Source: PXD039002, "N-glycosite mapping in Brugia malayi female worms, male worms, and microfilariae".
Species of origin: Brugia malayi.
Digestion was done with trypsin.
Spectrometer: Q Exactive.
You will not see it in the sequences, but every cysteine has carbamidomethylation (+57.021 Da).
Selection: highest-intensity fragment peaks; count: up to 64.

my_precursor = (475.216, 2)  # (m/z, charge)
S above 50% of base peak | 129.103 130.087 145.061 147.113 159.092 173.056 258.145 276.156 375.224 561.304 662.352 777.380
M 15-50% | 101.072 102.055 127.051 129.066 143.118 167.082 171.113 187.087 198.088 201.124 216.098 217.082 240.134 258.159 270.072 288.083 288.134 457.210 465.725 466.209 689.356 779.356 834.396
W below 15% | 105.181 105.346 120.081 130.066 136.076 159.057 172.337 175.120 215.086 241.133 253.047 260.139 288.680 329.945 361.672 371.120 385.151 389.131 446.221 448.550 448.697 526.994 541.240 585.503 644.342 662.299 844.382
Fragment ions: y1 at 147.11; y2 at 276.16; y3 at 375.22; y4 at 561.30; y5 at 662.35; y6 at 777.38; y7 at 834.40; b2 at 173.06; b3 at 288.08; b4 at 389.13; y1-H2O at 129.10; y1-NH3 at 130.09; y2-H2O at 258.15; y5-H2O at 644.34; b3-H2O at 270.07; b4-H2O at 371.12; a2 at 145.06; prec-H2O++ at 466.21; internal DT at 217.08; internal TW-CO at 260.14; internal TW at 288.13; E immonium at 102.06; W immonium at 159.09
Proposed peptide: DGDTWVEK (99%)
Modified residues: none
Explained intensity: 65%
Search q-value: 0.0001